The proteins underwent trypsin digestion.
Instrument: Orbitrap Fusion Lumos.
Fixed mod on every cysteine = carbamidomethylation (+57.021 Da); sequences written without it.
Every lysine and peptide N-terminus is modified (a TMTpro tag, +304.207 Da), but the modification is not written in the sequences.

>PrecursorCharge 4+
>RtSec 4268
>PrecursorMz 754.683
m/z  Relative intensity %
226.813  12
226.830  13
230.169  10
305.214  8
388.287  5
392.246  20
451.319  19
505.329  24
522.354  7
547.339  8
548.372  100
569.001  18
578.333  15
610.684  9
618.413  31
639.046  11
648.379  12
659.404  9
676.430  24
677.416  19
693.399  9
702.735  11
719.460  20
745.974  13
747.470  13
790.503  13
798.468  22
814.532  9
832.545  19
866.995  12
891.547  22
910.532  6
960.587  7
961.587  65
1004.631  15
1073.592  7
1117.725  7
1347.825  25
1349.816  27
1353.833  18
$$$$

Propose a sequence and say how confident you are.
ELPQYIKDHPIYYAGPAK (prob. 99%)

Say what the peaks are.
m/z 451.319: y1 +K
m/z 522.354: y2 +A
m/z 676.430: y4 +GP
m/z 747.470: y5 +A
m/z 910.532: y6 +Y
m/z 1073.592: y7 +Y
m/z 547.339: b2 +EL
m/z 798.468: b8++
m/z 866.995: b9++ +H
m/z 578.333: b9+++
m/z 610.684: b10+++ +P
m/z 648.379: b11+++ +I
m/z 702.735: b12+++ +Y
m/z 505.329: y2-NH3
m/z 659.404: y4-NH3
m/z 305.214: tag ion
Probably mixed in: SIITLEPK/2 at m/z 754.98, with y2 548.372, b3 618.413, y3 677.416, b4 719.460, y4 790.503, b5 832.545, y5 891.547, b6 961.587, y6 1004.631